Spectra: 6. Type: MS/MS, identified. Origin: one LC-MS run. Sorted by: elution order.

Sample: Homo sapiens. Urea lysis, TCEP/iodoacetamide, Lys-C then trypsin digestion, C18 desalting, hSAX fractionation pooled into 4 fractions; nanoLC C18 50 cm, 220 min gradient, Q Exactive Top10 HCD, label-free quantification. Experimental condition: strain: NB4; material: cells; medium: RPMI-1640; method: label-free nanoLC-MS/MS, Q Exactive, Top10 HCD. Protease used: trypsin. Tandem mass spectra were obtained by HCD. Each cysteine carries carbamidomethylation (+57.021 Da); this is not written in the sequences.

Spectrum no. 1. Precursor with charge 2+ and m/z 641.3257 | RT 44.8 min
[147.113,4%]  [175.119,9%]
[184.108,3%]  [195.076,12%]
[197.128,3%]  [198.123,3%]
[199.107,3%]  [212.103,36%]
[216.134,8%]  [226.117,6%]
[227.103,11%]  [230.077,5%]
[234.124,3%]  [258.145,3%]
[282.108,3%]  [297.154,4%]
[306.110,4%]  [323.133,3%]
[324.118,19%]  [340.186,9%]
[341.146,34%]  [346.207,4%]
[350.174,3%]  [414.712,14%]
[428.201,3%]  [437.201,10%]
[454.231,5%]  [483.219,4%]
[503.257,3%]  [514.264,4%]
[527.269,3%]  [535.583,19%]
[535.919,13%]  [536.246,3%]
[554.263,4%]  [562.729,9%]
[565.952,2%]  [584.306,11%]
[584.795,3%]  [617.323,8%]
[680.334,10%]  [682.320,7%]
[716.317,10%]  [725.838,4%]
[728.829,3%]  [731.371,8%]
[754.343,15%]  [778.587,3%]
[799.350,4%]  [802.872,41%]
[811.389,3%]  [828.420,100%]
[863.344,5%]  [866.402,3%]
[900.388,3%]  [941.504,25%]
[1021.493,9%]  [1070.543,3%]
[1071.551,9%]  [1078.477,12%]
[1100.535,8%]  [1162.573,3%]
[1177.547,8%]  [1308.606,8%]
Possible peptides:
1. NPELPNAAQ[+0.9840]AQK: 0.95
Theoretical neutral mass: 1280.6361 Da
Cleavages seen: 8 of 11
Measured neutral mass: 1280.637 Da
Identified fragments: 147.113 -> y1 | 184.108 -> a2 | 195.076 -> b2-NH3 | 199.107 -> int PE-CO | 212.103 -> b2 | 227.103 -> int PE | 258.145 -> y2-NH3 | 323.133 -> b3-H2O | 324.118 -> b3-NH3 | 340.186 -> int PEL | 341.146 -> b3 | 346.207 -> y3 | 414.712 -> y8++ | 437.201 -> b4-NH3 | 454.231 -> b4 | 483.219 -> int PNAAQ[+0.9840] | 527.269 -> y10-NH3++ | 584.306 -> y11++ | 617.323 -> y6 | 731.371 -> y7 | 811.389 -> y8-NH3 | 828.420 -> y8 | 941.504 -> y9 | 1070.543 -> y10

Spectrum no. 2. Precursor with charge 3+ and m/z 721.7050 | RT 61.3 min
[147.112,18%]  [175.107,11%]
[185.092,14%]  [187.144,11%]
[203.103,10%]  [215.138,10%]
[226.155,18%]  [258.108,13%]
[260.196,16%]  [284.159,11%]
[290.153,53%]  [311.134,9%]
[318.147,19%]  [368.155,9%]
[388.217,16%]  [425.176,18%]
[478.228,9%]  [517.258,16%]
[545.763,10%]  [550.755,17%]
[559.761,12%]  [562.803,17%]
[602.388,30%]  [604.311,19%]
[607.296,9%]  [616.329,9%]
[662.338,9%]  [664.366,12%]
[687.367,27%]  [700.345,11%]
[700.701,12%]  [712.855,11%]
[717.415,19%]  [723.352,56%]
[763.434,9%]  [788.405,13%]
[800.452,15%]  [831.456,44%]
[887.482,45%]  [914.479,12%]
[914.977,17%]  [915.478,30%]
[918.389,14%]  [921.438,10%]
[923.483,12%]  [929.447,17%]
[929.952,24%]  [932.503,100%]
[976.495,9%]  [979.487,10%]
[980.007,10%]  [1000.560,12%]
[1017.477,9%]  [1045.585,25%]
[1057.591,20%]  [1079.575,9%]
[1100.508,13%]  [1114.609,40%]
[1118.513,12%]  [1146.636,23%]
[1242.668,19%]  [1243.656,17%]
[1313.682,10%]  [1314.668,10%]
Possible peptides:
1. [+43.0058]-M[+15.9949]LVDDIGDVTITNDGATILK: 0.90
Theoretical neutral mass: 2162.0777 Da
Cleavages seen: 10 of 19
Measured neutral mass: 2162.093 Da
Identified fragments: 147.112 -> y1 | 187.144 -> y3++ | 260.196 -> y2 | 602.388 -> y6 | 717.415 -> y7 | 831.456 -> y8 | 915.478 -> y9-NH3 | 918.389 -> b8 | 932.503 -> y9 | 1045.585 -> y10 | 1100.508 -> b10-H2O | 1118.513 -> b10 | 1146.636 -> y11

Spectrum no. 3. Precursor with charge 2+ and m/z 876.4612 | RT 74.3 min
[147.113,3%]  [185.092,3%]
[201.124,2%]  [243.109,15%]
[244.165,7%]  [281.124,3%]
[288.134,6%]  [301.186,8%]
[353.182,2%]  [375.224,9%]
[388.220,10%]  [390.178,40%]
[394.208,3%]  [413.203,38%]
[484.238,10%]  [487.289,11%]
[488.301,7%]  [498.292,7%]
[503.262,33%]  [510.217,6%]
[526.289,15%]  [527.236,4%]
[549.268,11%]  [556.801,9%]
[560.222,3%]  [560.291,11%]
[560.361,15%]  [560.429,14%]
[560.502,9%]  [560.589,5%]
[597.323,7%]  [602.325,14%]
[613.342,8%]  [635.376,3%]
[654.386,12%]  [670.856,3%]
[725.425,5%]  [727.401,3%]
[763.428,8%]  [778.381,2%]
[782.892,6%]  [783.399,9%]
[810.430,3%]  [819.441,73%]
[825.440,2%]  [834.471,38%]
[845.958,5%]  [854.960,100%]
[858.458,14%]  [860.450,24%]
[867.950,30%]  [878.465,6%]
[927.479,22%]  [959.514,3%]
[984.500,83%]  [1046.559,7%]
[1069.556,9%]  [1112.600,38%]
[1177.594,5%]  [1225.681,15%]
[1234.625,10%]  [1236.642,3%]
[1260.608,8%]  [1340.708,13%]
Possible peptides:
1. [+43.0058]-APSLDIKGPEVDVSGPK: 0.99
Theoretical neutral mass: 1750.9101 Da
Cleavages seen: 12 of 16
Measured neutral mass: 1750.908 Da
Identified fragments: 147.113 -> y1 | 185.092 -> int PS | 201.124 -> int SL | 244.165 -> y2 | 281.124 -> b3-H2O | 301.186 -> y3 | 388.220 -> y4 | 394.208 -> b4-H2O | 413.203 -> int PSLD | 484.238 -> y10-NH3++ | 487.289 -> y5 | 526.289 -> int PSLDI | 556.801 -> y11++ | 613.342 -> y12++ | 654.386 -> int PSLDIK | 670.856 -> y13++ | 727.401 -> y14++ | 810.430 -> y16-H2O++ | 819.441 -> y16++ | 825.440 -> b8 | 867.950 -> parent-NH3++ | 927.479 -> y9 | 984.500 -> y10 | 1112.600 -> y11 | 1225.681 -> y12 | 1340.708 -> y13

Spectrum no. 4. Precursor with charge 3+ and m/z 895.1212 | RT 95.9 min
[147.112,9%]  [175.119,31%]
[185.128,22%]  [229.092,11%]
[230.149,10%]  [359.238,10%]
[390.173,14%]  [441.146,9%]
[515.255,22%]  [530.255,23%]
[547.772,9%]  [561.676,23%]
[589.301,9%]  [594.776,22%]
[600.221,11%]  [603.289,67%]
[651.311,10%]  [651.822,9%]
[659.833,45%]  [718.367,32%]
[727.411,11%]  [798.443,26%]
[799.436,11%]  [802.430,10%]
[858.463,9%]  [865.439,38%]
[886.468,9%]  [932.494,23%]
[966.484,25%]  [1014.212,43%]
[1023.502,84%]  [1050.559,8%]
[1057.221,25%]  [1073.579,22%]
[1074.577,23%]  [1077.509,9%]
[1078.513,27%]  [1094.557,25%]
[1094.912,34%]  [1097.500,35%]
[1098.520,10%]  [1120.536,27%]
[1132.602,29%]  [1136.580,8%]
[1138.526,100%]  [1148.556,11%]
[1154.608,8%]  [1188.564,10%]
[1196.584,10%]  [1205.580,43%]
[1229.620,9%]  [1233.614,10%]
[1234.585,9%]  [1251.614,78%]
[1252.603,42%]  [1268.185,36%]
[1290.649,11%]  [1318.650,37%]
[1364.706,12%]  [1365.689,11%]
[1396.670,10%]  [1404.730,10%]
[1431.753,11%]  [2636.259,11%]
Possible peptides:
1. NNFGVREPYQILLDGTFCQAALR picked at isotope +1: 0.90
Theoretical neutral mass: 2681.3384 Da
Cleavages seen: 12 of 22
Measured neutral mass: 2682.342 Da (M+1 peak)
Identified fragments: 175.119 -> y1 | 185.128 -> int AL | 229.092 -> b2 | 359.238 -> y3 | 530.255 -> b9-H2O++ | 594.776 -> b10-NH3++ | 603.289 -> b10++ | 651.311 -> b11-NH3++ | 659.833 -> b11++ | 718.367 -> y6 | 865.439 -> y7 | 966.484 -> y8 | 1023.502 -> y9 | 1077.509 -> b9 | 1078.513 -> b9 isotope | 1120.536 -> y10-H2O | 1138.526 -> y10 | 1188.564 -> b10-NH3 | 1205.580 -> b10 | 1233.614 -> y11-H2O | 1234.585 -> y11-NH3 | 1251.614 -> y11 | 1318.650 -> b11 | 1364.706 -> y12 | 1431.753 -> b12

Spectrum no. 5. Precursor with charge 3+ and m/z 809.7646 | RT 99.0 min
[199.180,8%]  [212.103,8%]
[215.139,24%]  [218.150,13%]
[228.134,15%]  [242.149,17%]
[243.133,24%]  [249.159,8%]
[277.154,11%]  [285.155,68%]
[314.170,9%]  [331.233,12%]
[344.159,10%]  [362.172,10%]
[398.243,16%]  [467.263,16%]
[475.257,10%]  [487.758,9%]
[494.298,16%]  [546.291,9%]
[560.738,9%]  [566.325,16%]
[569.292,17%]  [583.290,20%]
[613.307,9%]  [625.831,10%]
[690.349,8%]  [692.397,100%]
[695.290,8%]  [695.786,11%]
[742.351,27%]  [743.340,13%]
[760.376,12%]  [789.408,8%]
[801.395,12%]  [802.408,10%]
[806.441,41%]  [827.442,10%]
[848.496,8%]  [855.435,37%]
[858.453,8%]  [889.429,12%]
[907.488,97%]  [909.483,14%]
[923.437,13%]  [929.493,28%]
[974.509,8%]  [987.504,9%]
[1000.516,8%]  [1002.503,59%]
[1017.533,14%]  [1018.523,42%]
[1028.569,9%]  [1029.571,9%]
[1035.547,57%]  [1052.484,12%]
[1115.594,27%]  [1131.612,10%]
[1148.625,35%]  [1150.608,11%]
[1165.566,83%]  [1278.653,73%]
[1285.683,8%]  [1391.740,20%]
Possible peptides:
1. LEAYQHLFYLLQTNPTYLAK picked at isotope +1: 0.90
Theoretical neutral mass: 2425.2682 Da
Cleavages seen: 14 of 19
Measured neutral mass: 2426.272 Da (M+1 peak)
Identified fragments: 212.103 -> int NP | 215.139 -> a2 | 218.150 -> y2 | 242.149 -> int LQ | 243.133 -> b2 | 249.159 -> int YL-CO | 277.154 -> int YL | 314.170 -> b3 | 331.233 -> y3 | 344.159 -> int QTN | 362.172 -> int PTY | 475.257 -> int PTYL | 494.298 -> y4 | 546.291 -> int PTYLA | 583.290 -> b9++ | 692.397 -> y6 | 742.351 -> b6 | 789.408 -> y7-NH3 | 802.408 -> b13-NH3++ | 806.441 -> y7 | 827.442 -> a7 | 855.435 -> b7 | 907.488 -> y8 | 974.509 -> a8 | 1002.503 -> b8 | 1017.533 -> y9-H2O | 1018.523 -> y9-NH3 | 1035.547 -> y9 | 1131.612 -> y10-NH3 | 1148.625 -> y10 | 1165.566 -> b9 | 1278.653 -> b10 | 1391.740 -> b11

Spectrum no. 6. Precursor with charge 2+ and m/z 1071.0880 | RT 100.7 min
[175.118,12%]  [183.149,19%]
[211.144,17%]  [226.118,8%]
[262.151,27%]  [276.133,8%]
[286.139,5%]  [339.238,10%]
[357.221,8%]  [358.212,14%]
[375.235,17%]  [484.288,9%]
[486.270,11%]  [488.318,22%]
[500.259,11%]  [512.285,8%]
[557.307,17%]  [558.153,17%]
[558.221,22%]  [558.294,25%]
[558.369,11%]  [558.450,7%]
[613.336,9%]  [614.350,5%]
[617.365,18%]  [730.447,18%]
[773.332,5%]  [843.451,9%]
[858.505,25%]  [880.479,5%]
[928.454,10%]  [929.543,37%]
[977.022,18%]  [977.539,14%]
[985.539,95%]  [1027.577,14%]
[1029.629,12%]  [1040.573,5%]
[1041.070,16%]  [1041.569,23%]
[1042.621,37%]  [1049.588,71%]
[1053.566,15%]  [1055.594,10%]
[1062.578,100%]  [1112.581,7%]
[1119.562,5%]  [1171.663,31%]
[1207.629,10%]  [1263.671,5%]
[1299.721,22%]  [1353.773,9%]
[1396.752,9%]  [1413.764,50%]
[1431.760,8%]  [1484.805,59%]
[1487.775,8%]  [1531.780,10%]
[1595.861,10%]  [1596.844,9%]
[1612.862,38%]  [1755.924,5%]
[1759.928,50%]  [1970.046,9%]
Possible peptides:
1. [+43.0058]-KPIFQANQELAQLELISR: 0.99
Theoretical neutral mass: 2140.1641 Da
Cleavages seen: 16 of 17
Measured neutral mass: 2140.161 Da
Identified fragments: 175.118 -> y1 | 183.149 -> int PI-CO | 211.144 -> int PI | 262.151 -> y2 | 276.133 -> int FQ | 357.221 -> y3-H2O | 358.212 -> y3-NH3 | 375.235 -> y3 | 486.270 -> int PIFQ | 488.318 -> y4 | 512.285 -> b4-NH3 | 557.307 -> int PIFQA | 617.365 -> y5 | 730.447 -> y6 | 858.505 -> y7 | 880.479 -> y15++ | 929.543 -> y8 | 977.022 -> y17-NH3++ | 985.539 -> y17++ | 1042.621 -> y9 | 1062.578 -> parent-NH3++ | 1171.663 -> y10 | 1299.721 -> y11 | 1396.752 -> y12-NH3 | 1413.764 -> y12 | 1484.805 -> y13 | 1595.861 -> y14-NH3 | 1612.862 -> y14 | 1759.928 -> y15 | 1970.046 -> y17